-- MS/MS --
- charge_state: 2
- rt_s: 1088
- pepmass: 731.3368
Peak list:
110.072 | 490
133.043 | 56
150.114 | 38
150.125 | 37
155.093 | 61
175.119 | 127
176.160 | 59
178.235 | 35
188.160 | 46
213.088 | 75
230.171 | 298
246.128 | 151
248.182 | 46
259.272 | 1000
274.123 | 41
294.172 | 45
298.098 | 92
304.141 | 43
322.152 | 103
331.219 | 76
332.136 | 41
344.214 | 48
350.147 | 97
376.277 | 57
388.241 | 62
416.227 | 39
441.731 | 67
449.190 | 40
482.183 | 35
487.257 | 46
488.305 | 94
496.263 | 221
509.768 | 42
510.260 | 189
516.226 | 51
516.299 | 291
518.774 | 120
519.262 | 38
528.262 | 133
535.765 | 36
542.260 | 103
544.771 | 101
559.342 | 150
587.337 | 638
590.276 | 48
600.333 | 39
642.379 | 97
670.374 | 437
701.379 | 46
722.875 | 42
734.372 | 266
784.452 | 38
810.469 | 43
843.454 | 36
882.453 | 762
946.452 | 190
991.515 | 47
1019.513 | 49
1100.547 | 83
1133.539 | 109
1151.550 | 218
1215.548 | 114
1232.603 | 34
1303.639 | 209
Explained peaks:
- 516.226: y4
- 331.219: b1
- 388.241: b2
- 516.299: b3
- 587.337: b4
- 734.372: b5
- 946.452: b7
- 542.260: b8++
- 670.374: b5-CH4SO
- 882.453: b7-CH4SO
- 1019.513: b8-CH4SO
- 488.305: a3
- 559.342: a4
- 350.147: PDH internal
- 110.072: immonium H
- 133.043: immonium C(cam)
- 230.171: intact tag
First choice: [TMT6plex]-TGQAM[Oxidation]PDHC[Carbamidomethyl]LS, 99%
Modified residues: a TMT 6/10/11-plex tag on the N-terminus, oxidation on M5 and carbamidomethylation on C9
Formula: C56[13C]4H97N16[15N]O21S2
Mass error: -0.0 ppm
Matched intensity: 48%
Bonds covered: 7 of 10
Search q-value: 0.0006
Precursor neutral mass: 1460.659 Da
Residues the ladder does not order: P6-D7, C9-S11

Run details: Species: Bacillus subtilis PY79. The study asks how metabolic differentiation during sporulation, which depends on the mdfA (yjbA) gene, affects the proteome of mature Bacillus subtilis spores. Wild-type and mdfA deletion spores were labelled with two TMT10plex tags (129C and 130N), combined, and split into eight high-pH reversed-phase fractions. Sample details: strain: PY79; material: mature spores; extract: high pH reversed-phase peptide fraction; fraction: 1. Proteins were cut into peptides with trypsin. The experiment used Orbitrap Fusion as its mass spectrometer.